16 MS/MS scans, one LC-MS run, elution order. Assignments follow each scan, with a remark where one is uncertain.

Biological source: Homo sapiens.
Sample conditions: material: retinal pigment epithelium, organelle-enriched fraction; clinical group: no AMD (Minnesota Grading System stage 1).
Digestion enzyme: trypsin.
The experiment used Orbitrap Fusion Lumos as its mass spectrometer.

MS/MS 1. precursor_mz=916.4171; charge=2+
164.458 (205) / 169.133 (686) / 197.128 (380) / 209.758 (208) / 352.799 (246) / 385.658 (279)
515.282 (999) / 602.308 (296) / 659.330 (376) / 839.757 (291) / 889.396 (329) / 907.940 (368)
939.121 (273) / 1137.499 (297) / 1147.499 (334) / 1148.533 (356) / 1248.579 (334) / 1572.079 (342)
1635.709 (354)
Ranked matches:
* PVSGQDTSGNTEGSPAAEK, probability 0.90
Fragment matches:
515.282	y5
602.308	y6
659.330	y7
1248.579	y13
1635.709	y17
197.128	b2
169.133	a2

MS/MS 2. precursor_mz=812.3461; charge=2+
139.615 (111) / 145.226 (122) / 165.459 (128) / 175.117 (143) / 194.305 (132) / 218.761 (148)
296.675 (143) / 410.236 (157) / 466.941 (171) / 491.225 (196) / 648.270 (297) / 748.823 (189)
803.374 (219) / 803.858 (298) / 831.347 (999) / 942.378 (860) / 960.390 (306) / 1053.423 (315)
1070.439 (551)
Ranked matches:
* VGDGPQQE(-h2o)PGEDEER, probability 0.35
Fragment matches:
175.117	y1
831.347	y7
942.378	y8
1070.439	y9
648.270	y11^2+
1053.423	y9-17

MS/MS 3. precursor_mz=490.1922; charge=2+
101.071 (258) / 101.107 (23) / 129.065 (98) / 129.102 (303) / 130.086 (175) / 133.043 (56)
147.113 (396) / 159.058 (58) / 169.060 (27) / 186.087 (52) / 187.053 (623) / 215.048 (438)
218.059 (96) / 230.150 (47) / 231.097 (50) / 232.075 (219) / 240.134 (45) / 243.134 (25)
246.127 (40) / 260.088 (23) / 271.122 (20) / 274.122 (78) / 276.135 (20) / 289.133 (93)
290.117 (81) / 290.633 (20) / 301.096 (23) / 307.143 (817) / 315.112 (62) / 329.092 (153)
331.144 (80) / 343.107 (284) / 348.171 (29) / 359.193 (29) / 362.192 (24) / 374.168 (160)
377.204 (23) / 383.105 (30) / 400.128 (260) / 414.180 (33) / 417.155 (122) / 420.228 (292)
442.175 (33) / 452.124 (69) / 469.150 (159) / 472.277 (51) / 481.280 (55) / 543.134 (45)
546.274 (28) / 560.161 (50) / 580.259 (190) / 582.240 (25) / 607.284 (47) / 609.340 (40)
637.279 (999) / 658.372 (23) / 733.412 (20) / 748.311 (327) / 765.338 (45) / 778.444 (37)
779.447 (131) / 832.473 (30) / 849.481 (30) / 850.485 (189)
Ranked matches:
* C(pyrocam)AQGC(cam)IC(cam)K, probability 0.75
Fragment matches:
147.113	y1
307.143	y2
420.228	y3
580.259	y4
290.633	y4^2+
637.279	y5
765.338	y6
215.048	b2
343.107	b3
400.128	b4
560.161	b5
129.102	y1-18
130.086	y1-17
289.133	y2-18
290.117	y2-17
748.311	y6-17
383.105	b4-17
543.134	b5-17
187.053	a2
315.112	a3
186.087	int QG
218.059	int GC(cam)
246.127	int C(cam)I-28
274.122	int C(cam)I
331.144	int GC(cam)I
417.155	int AQGC(cam)
101.071	imm(Q)
101.107	imm(K)
133.043	imm(C(cam))

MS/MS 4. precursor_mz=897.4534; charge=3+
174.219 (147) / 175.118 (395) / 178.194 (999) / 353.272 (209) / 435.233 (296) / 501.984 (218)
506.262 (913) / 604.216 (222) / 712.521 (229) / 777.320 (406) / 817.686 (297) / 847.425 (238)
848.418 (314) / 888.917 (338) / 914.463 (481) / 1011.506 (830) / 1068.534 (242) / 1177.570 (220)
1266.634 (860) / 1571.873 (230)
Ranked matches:
* PSLHPPPSPGTPSATPASPPASATPSQR, probability 0.60
Fragment matches:
175.118	y1
914.463	y9
1011.506	y10
506.262	y10^2+
1266.634	y13
435.233	b4
1068.534	b11

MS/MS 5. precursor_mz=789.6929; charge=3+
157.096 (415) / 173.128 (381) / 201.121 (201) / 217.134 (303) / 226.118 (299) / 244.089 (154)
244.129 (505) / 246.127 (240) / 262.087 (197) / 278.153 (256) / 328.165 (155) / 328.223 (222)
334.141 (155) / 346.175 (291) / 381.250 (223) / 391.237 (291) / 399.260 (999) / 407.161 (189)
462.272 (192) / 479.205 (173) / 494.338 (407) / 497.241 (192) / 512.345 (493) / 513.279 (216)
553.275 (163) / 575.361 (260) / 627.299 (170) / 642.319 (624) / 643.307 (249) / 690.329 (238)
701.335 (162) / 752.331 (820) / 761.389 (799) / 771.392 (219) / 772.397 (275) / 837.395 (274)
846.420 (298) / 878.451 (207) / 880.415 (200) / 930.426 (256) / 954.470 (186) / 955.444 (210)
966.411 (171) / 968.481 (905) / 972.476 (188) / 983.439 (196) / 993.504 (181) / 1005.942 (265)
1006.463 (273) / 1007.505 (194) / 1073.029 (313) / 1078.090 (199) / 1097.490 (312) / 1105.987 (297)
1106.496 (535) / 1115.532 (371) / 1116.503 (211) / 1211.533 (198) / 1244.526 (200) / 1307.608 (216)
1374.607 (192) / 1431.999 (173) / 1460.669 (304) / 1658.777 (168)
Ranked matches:
* GVSLTNHHFYDESKPFTC(cam)LD, probability 0.99
Fragment matches:
407.161	y3
752.331	y6
880.415	y7
1211.533	y10
1374.607	y11
1005.942	y16^2+
1105.987	y18^2+
157.096	b2
244.129	b3
846.420	b8
993.504	b9
497.241	b9^2+
930.426	b16^2+
1097.490	y18-17^2+
226.118	b3-18
346.175	b7-18^2+
627.299	b11-18^2+
1106.496	y18^2+ isotope

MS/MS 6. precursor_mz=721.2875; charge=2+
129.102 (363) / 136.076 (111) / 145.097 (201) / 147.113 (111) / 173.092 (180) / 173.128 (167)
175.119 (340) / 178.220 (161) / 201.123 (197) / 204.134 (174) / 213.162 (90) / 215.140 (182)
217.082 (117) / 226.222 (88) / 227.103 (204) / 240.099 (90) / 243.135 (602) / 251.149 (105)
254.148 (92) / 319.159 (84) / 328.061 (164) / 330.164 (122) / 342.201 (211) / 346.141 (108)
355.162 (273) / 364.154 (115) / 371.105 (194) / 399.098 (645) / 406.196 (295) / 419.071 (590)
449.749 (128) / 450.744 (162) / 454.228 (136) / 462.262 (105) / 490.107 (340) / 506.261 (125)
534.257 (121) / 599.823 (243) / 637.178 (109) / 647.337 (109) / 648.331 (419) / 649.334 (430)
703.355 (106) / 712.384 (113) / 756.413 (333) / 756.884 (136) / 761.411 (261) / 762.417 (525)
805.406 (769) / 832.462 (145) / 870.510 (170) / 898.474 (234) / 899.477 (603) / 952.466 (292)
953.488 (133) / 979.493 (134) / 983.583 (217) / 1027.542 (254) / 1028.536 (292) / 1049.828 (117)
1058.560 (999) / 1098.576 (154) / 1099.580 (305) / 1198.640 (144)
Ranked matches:
* C(pyrocam)DC(cam)AFGTLQSDGK, probability 0.75
Fragment matches:
147.113	y1
204.134	y2
319.159	y3
406.196	y4
534.257	y5
647.337	y6
805.406	y8
952.466	y9
419.071	b3
490.107	b4
637.178	b5
129.102	y1-18

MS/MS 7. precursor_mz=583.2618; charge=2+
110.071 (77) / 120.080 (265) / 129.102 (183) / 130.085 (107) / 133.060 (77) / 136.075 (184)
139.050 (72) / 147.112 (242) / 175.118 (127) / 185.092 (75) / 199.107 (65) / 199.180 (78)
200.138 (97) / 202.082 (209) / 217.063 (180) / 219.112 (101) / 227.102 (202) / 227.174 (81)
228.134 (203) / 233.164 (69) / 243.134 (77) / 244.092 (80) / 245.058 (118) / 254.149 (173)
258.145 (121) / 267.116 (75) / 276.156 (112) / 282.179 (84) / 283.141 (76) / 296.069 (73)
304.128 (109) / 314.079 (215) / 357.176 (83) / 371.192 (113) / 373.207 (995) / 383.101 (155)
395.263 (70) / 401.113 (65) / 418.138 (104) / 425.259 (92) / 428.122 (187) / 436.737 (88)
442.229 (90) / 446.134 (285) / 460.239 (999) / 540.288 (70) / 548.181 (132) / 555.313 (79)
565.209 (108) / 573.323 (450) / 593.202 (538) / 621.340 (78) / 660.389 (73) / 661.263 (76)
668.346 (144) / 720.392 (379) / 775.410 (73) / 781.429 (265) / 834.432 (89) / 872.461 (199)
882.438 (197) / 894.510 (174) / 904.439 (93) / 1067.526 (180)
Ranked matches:
* C(pyrocam)TSNFLSPEK, probability 0.75
Fragment matches:
147.112	y1
276.156	y2
373.207	y3
460.239	y4
573.323	y5
720.392	y6
834.432	y7
245.058	b2
446.134	b4
593.202	b5
129.102	y1-18
130.085	y1-17
258.145	y2-18
442.229	y4-18
555.313	y5-18
904.439	y8-17
314.079	b3-18
428.122	b4-18
217.063	a2
418.138	a4
565.209	a5
185.092	int SP
199.107	int PE-28
202.082	int SN
227.102	int PE
120.080	imm(F)

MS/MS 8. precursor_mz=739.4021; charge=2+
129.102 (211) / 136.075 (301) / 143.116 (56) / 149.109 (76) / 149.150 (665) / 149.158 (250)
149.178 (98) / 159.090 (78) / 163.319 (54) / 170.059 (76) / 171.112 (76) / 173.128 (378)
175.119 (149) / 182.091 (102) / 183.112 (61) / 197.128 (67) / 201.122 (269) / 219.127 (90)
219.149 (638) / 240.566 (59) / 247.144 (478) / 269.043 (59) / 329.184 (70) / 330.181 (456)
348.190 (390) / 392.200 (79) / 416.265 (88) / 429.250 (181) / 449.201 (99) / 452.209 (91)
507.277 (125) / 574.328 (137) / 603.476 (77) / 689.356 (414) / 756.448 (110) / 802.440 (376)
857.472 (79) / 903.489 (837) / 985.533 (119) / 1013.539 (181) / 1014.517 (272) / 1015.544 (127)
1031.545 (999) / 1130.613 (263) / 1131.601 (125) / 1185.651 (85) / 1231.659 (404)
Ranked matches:
* FVTVQTIS(fo)GTGALR, probability 0.90
Fragment matches:
175.119	y1
416.265	y4
574.328	y6
689.356	y7
802.440	y8
903.489	y9
1031.545	y10
1130.613	y11
1231.659	y12
247.144	b2
348.190	b3
1013.539	y10-18
1014.517	y10-17
507.277	y10-18^2+
330.181	b3-18
429.250	b4-18
219.149	a2
173.128	int VT-28
183.112	int VT-18
201.122	int VT

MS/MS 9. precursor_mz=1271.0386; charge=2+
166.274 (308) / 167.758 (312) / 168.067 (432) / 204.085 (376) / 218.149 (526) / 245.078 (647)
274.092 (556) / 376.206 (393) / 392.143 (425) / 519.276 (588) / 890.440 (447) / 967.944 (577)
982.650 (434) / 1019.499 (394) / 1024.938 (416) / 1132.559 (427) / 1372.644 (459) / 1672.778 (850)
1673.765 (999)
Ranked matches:
* DEFTN(deam)TC(cam)PADQEIEHAYSDVAK, probability 0.75
* DEFTNTC(cam)PADQ(deam)EIEHAYSDVAK, probability 0.10
Fragment matches for the leading candidate:
218.149	y2
519.276	y5
890.440	y8
1019.499	y9
1132.559	y10
1672.778	y15
1024.938	y18^2+
245.078	b2
392.143	b3
1372.644	y12-17

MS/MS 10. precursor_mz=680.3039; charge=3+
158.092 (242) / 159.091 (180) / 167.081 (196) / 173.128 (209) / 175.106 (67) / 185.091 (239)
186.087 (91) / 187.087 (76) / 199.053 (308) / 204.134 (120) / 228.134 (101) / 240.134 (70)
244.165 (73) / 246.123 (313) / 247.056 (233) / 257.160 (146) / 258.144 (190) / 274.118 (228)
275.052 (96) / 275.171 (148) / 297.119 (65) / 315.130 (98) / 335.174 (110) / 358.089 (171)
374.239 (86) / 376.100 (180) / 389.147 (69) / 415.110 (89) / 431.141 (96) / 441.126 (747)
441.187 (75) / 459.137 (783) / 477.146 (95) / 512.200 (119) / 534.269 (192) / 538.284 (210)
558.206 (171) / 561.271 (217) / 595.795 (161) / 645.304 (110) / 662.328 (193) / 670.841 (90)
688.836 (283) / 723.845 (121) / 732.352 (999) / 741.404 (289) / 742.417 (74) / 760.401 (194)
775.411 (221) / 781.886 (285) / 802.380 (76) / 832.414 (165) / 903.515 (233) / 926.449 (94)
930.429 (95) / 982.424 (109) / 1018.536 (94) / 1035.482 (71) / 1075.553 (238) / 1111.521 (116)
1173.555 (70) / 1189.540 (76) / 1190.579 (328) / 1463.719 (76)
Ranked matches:
* C(pyrocam)MTTVSWDGDKLQC(cam)VQK, probability 0.75
Fragment matches:
275.171	y2
374.239	y3
534.269	y4
662.328	y5
775.411	y6
903.515	y7
1018.536	y8
1075.553	y9
538.284	y9^2+
1190.579	y10
595.795	y10^2+
688.836	y11^2+
732.352	y12^2+
781.886	y13^2+
832.414	y14^2+
275.052	b2
376.100	b3
477.146	b4
257.160	y2-18
258.144	y2-17
645.304	y5-17
1173.555	y10-17
723.845	y12-17^2+
358.089	b3-18
459.137	b4-18
558.206	b5-18
247.056	a2
228.134	int VQ
246.123	int SW-28
274.118	int SW
389.147	int SWD
159.091	imm(W)

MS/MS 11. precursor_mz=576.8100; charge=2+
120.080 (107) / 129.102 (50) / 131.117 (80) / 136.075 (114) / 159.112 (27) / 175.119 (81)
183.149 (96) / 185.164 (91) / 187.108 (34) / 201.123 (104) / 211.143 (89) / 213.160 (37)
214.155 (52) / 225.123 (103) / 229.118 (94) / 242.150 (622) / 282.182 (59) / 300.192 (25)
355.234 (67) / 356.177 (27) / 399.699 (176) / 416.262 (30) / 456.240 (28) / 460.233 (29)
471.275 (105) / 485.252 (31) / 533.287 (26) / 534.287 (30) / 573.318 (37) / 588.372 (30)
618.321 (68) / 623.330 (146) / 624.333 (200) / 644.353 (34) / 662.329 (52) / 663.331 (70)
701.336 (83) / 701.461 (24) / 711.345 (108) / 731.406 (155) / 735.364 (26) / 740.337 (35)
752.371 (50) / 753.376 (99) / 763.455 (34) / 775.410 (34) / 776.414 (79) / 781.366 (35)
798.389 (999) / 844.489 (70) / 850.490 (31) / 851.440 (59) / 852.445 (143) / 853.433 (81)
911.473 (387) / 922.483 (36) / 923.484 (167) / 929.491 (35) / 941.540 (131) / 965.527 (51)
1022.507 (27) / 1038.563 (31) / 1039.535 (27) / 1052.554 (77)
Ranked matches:
* IQLPWD(-h2o)SVGR, probability 0.65
* IQLPWDS(-h2o)VGR, probability 0.20
Fragment matches for the leading candidate:
175.119	y1
701.336	y6
798.389	y7
399.699	y7^2+
911.473	y8
456.240	y8^2+
1039.535	y9
242.150	b2
355.234	b3
781.366	y7-17
1022.507	y9-17
225.123	b2-17
214.155	a2
159.112	int SV-28
183.149	int LP-28
187.108	int SV
211.143	int LP

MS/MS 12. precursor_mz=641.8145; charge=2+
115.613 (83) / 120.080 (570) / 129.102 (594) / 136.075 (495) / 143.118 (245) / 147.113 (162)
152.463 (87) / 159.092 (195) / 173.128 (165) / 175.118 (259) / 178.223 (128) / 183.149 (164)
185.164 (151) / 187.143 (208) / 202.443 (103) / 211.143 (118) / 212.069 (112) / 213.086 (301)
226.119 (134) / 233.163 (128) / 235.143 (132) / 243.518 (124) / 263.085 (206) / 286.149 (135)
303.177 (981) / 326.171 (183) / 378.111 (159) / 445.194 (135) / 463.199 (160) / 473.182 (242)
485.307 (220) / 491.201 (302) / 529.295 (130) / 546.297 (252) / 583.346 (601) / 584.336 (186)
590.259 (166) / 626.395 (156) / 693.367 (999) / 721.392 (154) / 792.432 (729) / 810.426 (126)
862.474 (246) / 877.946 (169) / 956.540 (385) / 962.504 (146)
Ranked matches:
* C(pyrocam)FSIVFKDQR, probability 0.70
Fragment matches:
175.118	y1
303.177	y2
546.297	y4
693.367	y5
792.432	y6
378.111	b3
491.201	b4
590.259	b5
286.149	y2-17
473.182	b4-18
263.085	a2
463.199	a4
120.080	imm(F)

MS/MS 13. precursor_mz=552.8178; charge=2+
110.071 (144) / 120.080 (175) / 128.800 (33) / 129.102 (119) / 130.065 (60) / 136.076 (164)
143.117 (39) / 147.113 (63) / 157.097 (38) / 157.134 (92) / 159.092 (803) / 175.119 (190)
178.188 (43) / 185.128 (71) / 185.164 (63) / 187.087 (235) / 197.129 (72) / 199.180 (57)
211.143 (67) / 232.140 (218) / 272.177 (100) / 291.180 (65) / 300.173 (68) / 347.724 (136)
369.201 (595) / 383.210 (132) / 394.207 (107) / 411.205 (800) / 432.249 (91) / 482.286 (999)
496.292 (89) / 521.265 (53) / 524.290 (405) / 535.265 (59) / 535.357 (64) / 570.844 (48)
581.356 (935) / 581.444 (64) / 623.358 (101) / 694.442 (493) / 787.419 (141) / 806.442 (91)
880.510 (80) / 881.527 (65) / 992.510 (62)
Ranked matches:
* (pyro)-ELWLVIHGR, probability 0.75
Fragment matches:
175.119	y1
232.140	y2
369.201	y3
482.286	y4
581.356	y5
291.180	y5^2+
694.442	y6
347.724	y6^2+
880.510	y7
411.205	b3
524.290	b4
623.358	b5
432.249	y7-17^2+
197.129	a2
383.210	a3
496.292	a4
272.177	int LW-28
300.173	int LW
110.071	imm(H)
159.092	imm(W)

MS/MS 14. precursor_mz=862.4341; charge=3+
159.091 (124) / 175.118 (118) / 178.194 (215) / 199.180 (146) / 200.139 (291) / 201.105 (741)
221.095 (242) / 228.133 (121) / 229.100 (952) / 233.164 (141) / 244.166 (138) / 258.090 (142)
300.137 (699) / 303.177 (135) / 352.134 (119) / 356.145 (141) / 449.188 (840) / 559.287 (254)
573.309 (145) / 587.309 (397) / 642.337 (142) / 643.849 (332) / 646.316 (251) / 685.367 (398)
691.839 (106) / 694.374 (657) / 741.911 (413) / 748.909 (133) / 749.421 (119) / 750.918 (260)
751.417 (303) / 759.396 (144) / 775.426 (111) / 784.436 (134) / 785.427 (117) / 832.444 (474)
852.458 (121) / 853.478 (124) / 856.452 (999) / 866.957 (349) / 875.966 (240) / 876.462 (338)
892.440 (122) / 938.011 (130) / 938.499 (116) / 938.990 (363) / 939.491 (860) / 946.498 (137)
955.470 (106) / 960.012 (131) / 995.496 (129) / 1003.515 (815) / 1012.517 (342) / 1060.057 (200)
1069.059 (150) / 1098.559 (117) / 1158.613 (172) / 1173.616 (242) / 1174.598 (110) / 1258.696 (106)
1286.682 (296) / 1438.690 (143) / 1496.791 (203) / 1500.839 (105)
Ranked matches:
* NIGSNRPLSPHITIYSWSLPMAM, probability 0.99
Fragment matches:
221.095	y2
352.134	y3
449.188	y4
228.133	b2
642.337	b6
852.458	b8
939.491	b9
1173.616	b11
587.309	b11^2+
1286.682	b12
643.849	b12^2+
694.374	b13^2+
1500.839	b14
750.918	b14^2+
832.444	b15^2+
875.966	b16^2+
1012.517	b18^2+
1069.059	b19^2+
1098.559	y19-18^2+
685.367	b13-18^2+
741.911	b14-18^2+
866.957	b16-18^2+
960.012	b17-18^2+
1003.515	b18-18^2+
1060.057	b19-18^2+
1174.598	b21-17^2+
200.139	a2
1258.696	a12
201.105	int PM-28
229.100	int PM
300.137	int PMA
159.091	imm(W)
751.417	b14^2+ isotope
876.462	b16^2+ isotope

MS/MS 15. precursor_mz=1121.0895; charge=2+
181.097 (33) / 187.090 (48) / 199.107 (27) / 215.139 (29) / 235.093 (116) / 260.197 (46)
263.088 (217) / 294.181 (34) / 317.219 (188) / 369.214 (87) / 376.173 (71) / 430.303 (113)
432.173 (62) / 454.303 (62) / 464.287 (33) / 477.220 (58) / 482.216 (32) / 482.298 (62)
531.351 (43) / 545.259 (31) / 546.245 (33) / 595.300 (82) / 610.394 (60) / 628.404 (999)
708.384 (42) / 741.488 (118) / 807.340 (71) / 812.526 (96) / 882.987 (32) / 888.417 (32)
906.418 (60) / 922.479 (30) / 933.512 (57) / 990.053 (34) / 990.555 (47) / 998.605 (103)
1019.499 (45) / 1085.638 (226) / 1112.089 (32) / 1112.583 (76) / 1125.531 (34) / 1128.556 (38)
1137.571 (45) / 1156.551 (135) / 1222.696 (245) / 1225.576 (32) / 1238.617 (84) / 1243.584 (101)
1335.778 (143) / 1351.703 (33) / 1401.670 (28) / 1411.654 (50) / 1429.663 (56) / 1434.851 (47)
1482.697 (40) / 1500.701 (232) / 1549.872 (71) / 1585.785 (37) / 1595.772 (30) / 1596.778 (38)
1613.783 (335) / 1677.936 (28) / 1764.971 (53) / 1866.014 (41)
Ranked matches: unidentified

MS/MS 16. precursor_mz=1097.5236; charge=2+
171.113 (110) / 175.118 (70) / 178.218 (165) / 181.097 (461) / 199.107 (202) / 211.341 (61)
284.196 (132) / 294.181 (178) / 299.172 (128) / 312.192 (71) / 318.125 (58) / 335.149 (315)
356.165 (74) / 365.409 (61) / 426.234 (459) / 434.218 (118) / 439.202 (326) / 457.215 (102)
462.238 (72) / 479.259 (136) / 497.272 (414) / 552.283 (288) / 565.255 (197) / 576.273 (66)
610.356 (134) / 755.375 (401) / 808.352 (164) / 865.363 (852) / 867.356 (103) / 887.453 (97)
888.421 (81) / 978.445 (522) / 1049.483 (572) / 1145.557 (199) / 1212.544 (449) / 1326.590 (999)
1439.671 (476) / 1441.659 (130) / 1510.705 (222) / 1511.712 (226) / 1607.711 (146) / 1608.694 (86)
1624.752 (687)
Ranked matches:
* (fo)-MVPTINAINYALGNEMVC(cam)R, probability 0.70
* MVPT(fo)INAINYALGNEMVC(cam)R, probability 0.10
Fragment matches for the leading candidate:
175.118	y1
335.149	y2
434.218	y3
565.255	y4
808.352	y6
865.363	y7
978.445	y8
1049.483	y9
1212.544	y10
1326.590	y11
1439.671	y12
1510.705	y13
1624.752	y14
356.165	b3
457.215	b4
755.375	b7
1145.557	b10
318.125	y2-17
1607.711	y14-17
439.202	b4-18
552.283	b5-18
171.113	int LG
181.097	int PT-18
199.107	int PT
294.181	int PTI-18
299.172	int INA
312.192	int PTI
426.234	int PTIN
497.272	int PTINA
610.356	int PTINAI
1511.712	y13 isotope